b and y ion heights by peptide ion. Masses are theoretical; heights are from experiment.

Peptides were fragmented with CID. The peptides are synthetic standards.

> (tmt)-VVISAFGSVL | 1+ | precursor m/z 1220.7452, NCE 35
428.307,24.0 b2
541.391,38.0 b3
628.423,36.0 b4
699.460,56.0 b5
846.529,82.0 b6
903.550,58.0 b7
990.582,100.0 b8
1089.651,78.0 b9

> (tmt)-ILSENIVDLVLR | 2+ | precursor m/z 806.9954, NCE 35
288.203,2.0 y2
343.254,27.0 b1
387.271,2.0 y3
456.338,21.0 b2
500.355,100.0 y4
543.370,9.0 b3
615.382,6.0 y5
672.413,16.0 b4
714.451,8.0 y6
786.456,29.0 b5
827.535,5.0 y7
899.540,19.0 b6
941.578,18.0 y8
998.608,12.0 b7
1070.620,9.0 y9
1113.635,93.0 b8
1157.652,36.0 y10
1226.719,11.0 b9
1270.737,52.0 y11
1325.788,11.0 b10
1438.872,8.0 b11

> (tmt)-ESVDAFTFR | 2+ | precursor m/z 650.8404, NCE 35
322.187,1.4 y2
359.213,8.3 b1
423.235,1.4 y3
446.245,6.2 b2
545.313,5.6 b3
570.303,1.4 y4
641.341,100.0 y5
660.340,69.4 b4
731.377,11.8 b5
756.367,4.9 y6
855.436,2.8 y7
878.446,12.5 b6
942.468,13.2 y8
979.493,9.0 b7
1126.562,4.2 b8

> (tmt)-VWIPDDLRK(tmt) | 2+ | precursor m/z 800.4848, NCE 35
329.239,18.0 b1
376.276,20.0 y1
380.748,1.0 y4++
486.787,6.0 y6++
515.318,28.0 b2
532.377,1.0 y2
543.329,2.0 y7++
612.851,4.0 b8++
628.402,51.0 b3
636.369,5.0 y8++
645.461,100.0 y3
725.455,3.0 b4
760.488,32.0 y4
840.482,25.0 b5
875.515,2.0 y5
955.509,81.0 b6
972.568,47.0 y6
1068.593,2.0 b7
1085.652,10.0 y7
1224.694,9.0 b8
1271.731,22.0 y8

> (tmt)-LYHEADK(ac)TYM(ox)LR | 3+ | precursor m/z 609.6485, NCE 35
175.119,2.0 y1
288.203,7.0 y2
322.192,40.0 b3++
343.254,9.0 b1
386.713,100.0 b4++
422.232,71.0 b5++
435.238,17.0 y3
479.745,83.0 b6++
492.745,6.0 y7++
506.318,50.0 b2
528.263,5.0 y8++
564.798,43.0 b7++
592.784,12.0 y9++
598.302,51.0 y4
615.322,10.0 b8++
643.377,55.0 b3
661.314,4.0 y10++
696.854,5.0 b9++
699.349,58.0 y5
770.371,16.0 b10++
772.419,15.0 b4
826.913,10.0 b11++
843.456,8.0 b5
869.455,28.0 y6
958.483,11.0 b6
984.482,29.0 y7
1055.519,23.0 y8
1184.562,4.0 y9

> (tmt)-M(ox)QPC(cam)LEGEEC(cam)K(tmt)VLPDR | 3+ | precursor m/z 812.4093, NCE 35
377.206,5.0 b1
387.199,15.0 y3
478.808,3.0 y6++
500.283,9.0 y4
505.264,8.0 b2
558.823,29.0 y7++
599.351,5.0 y5
602.317,2.0 b3
623.345,26.0 y8++
687.866,2.0 y9++
716.377,41.0 y10++
762.348,23.0 b4
780.898,98.0 y11++
837.440,5.0 y12++
875.432,3.0 b5
917.455,2.0 y13++
918.938,9.0 b11++
956.609,2.0 y6
965.982,44.0 y14++
968.473,18.0 b12++
1004.474,13.0 b6
1025.015,45.0 b13++
1030.011,11.0 y15++
1061.496,2.0 b7
1073.541,3.0 b14++
1116.640,2.0 y7
1131.054,100.0 b15++
1190.538,6.0 b8
1245.682,2.0 y8
1319.581,5.0 b9
1431.746,3.0 y10
1560.789,1.0 y11

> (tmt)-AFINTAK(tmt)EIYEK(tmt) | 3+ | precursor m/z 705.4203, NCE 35
301.207,19.0 b1
376.276,32.0 y1
448.276,26.0 b2
505.318,21.0 y2
561.360,19.0 b3
602.876,29.0 b7++
634.387,24.0 y6++
667.398,100.0 b8++
668.382,72.0 y3
669.905,32.0 y7++
675.403,16.0 b4
720.429,22.0 y8++
723.940,39.0 b9++
776.450,11.0 b5
777.451,34.0 y9++
781.466,36.0 y4
805.471,20.0 b10++
833.993,26.0 y10++
847.488,12.0 b6
869.993,31.0 b11++
907.527,42.0 y11++
910.508,26.0 y5
1204.745,1.0 b7
1267.766,4.0 y6
1333.788,2.0 b8
1338.803,2.0 y7
1439.851,2.0 y8
1446.872,3.0 b9
1553.894,1.0 y9

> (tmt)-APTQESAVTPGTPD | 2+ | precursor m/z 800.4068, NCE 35
231.098,5.0 y2
332.145,1.0 y3
486.219,55.0 y5
587.267,42.0 y6
627.366,3.0 b4
686.336,25.0 y7
756.409,10.0 b5
757.373,5.0 y8
843.441,1.0 b6
844.405,1.0 y9
914.478,5.0 b7
1013.547,58.0 b8
1114.594,100.0 b9
1268.668,1.0 b11
1369.716,29.0 b12

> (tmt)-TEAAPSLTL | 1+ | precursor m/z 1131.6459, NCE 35
331.218,3.0 b1
460.260,29.0 b2
530.318,7.0 y5
531.298,45.0 b3
601.356,3.0 y6
602.335,100.0 b4
699.387,4.0 b5
786.419,20.0 b6
899.504,46.0 b7
1000.551,44.0 b8

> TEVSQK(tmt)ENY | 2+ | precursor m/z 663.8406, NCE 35
231.098,33.0 b2
296.124,17.0 y2
330.166,25.0 b3
391.716,1.0 y4++
417.198,8.0 b4
425.167,13.0 y3
451.761,10.0 b6++
455.745,4.0 y5++
499.261,19.0 y6++
516.282,17.0 b7++
545.257,12.0 b5
548.795,100.0 y7++
573.304,69.0 b8++
613.317,4.0 y8++
782.425,52.0 y4
902.514,57.0 b6
910.483,26.0 y5
997.515,91.0 y6
1031.557,43.0 b7
1096.584,17.0 y7